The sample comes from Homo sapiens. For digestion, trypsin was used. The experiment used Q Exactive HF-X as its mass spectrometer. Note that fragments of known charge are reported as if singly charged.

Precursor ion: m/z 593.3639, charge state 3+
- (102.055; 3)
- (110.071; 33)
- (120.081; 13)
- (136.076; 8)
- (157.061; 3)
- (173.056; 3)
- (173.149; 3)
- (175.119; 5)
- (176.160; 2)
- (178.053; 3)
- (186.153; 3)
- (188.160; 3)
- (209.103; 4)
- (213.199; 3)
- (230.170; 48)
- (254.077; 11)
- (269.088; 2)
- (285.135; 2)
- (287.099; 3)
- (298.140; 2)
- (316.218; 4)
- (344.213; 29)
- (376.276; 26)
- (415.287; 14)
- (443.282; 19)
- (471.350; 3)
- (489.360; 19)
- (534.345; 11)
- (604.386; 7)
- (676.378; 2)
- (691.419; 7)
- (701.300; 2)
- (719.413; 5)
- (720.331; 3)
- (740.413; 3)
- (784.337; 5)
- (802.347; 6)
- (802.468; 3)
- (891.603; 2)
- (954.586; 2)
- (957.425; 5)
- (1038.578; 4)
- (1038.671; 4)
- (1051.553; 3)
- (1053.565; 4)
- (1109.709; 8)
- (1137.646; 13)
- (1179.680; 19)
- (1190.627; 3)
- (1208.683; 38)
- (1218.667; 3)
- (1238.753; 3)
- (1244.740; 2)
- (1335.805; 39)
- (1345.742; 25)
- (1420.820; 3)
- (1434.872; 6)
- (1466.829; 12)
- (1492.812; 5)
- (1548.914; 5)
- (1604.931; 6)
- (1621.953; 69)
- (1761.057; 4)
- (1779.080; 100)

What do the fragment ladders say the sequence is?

The neutral mass is 1777.070 Da for the 3+ precursor at m/z 593.3639.

The y series is read from the C-terminus and starts from water plus a proton (19.018):
y1 376.276: +357.258 = K(+229.16)
y3 534.345: +158.069 = a gap (could be A + S, or G + T, in either order)
y4 891.603: +357.258 = K(+229.16)
y5 1038.671: +147.068 = F
y6 1109.709: +71.038 = A
y7 1238.753: +129.044 = E
y8 1335.805: +97.052 = P
y9 1434.872: +99.067 = V
Gap from the last y ion to MH+: 343.21 = N with the terminal +229.16

The b ions, taken from the N-terminus, build up from a proton (1.007):
b1 344.213: +343.206 = N with the terminal +229.16
b2 443.282: +99.069 = V
b(n) 740.413: +297.131 = residues not identified by this step
b(n) 1244.740: +504.327 = a gap (could be F + K(+229.16), in either order)
Step from the final b ion to the whole peptide (MH+ - H2O): 515.33 = residues not identified by this step

That gives [TMT6plex]-NVPEAFK[TMT6plex][gap 158.069]K[TMT6plex]; these steps do not settle the rest.

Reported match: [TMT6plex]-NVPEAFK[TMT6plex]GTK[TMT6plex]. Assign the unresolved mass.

158.069 = GT (calculated 158.069)
Total: 1777.071 Da calculated, 1777.070 Da from the precursor.

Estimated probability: 0.99
What each peak is: {"102.055": "imm. E", "120.081": "imm. F", "230.170": "cleaved tag", "298.140": "int. PEA", "316.218": "a1", "344.213": "b1", "376.276": "y1", "415.287": "a2", "443.282": "b2", "534.345": "y3", "740.413": "b5", "802.468": "int. PEAFK[TMT6plex]", "891.603": "y4", "1038.671": "y5", "1109.709": "y6", "1238.753": "y7", "1244.740": "b7", "1335.805": "y8", "1434.872": "y9"}